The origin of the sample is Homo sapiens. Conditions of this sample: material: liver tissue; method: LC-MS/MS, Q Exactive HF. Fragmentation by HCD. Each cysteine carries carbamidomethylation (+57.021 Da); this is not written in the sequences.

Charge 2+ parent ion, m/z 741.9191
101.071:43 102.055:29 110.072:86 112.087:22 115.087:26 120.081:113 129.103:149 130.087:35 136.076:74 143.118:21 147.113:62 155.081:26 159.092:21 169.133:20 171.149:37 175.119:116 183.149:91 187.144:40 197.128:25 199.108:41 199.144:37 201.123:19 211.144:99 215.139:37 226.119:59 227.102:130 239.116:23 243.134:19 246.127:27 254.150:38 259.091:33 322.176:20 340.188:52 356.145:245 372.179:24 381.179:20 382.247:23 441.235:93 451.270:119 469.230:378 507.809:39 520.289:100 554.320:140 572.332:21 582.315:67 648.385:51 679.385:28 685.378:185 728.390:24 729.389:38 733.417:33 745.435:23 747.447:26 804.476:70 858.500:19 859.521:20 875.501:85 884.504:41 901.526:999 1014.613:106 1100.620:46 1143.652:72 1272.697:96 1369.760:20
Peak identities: 175.119 -> y1 +R | 520.289 -> y4 +PFT | 648.385 -> y5 +K | 747.447 -> y6 +V | 804.476 -> y7 +G | 901.526 -> y8 +P | 451.270 -> y8^2+ | 1014.613 -> y9 +L | 507.809 -> y9^2+ | 1143.652 -> y10 +E | 572.332 -> y10^2+ | 1272.697 -> y11 +E | 1369.760 -> y12 +P | 685.378 -> y12^2+ | 211.144 -> b2 +LP | 340.188 -> b3 +E | 469.230 -> b4 +E | 582.315 -> b5 +L | 884.504 -> y8-17 | 322.176 -> b3-18 | 183.149 -> a2 | 441.235 -> a4 | 554.320 -> a5 | 155.081 -> int PG | 199.108 -> int PE-28 | 215.139 -> int EL-28 | 227.102 -> int PE | 243.134 -> int EL | 254.150 -> int PGV | 259.091 -> int EE | 356.145 -> int PEE | 372.179 -> int EEL | 382.247 -> int PGVK | 102.055 -> immonium E | 112.087 -> immonium R-17 | 120.081 -> immonium F
Leading candidate: LPEELPGVKPFTR
Estimated confidence: secure
Mods: none | Formula: C69H111N17O19 | Calculated monoisotopic mass: 1481.8242 Da | Share of listed intensity explained: 77% | Measured neutral mass: 1481.824 Da | Order taken from the database: P10-T12